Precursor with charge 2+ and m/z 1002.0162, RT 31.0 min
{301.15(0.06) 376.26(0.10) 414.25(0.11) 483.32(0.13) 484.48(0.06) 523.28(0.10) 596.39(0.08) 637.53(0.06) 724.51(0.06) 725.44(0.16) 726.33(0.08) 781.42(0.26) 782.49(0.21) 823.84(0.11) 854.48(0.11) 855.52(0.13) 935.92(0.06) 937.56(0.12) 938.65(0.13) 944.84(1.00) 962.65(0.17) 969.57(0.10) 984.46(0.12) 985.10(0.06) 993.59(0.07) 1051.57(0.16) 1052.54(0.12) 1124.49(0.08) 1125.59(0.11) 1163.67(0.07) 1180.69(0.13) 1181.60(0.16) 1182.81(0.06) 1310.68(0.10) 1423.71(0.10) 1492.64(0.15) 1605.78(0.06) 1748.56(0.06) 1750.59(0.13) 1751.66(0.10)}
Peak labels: b1 (301.15) | y1 (376.26) | b2 (414.25) | b3-H3PO4 (483.32) | y2 (523.28) | b4-H3PO4 (596.39) | y3 (637.53) | y4 (724.51) | b5-H3PO4 (725.44) | b5-H3PO4 iso1 (726.33) | y5 (781.42) | b6-H3PO4 (854.48) | y7 (937.56) | y8 (1051.57) | y8 iso1 (1052.54) | b9-H3PO4 (1124.49) | y9-NH3 (1163.67) | y9 (1180.69) | b10-H3PO4 (1181.60)
Candidates, best first:
#1 (tmt)-ALS(ph)LEENGVGSNFK(tmt) (confidence 0.99)
Precursor mass error: +0.0 ppm

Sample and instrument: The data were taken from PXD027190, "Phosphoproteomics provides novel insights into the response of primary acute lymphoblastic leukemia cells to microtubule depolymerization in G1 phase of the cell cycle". Derived from Homo sapiens. Experimental condition: strain: ALL-5 primary acute lymphoblastic leukemia cells; material: cells (G1 phase, elutriated); health: acute lymphoblastic leukemia; medium: Iscove's Modified Dulbecco's Medium with supplements; extract: phosphopeptide enriched (TiO2 and Fe-NTA). Cleavage enzyme: trypsin. Analysis was carried out on Orbitrap Fusion Lumos. Fragments were measured at unit resolution, so match them within 0.5 m/z.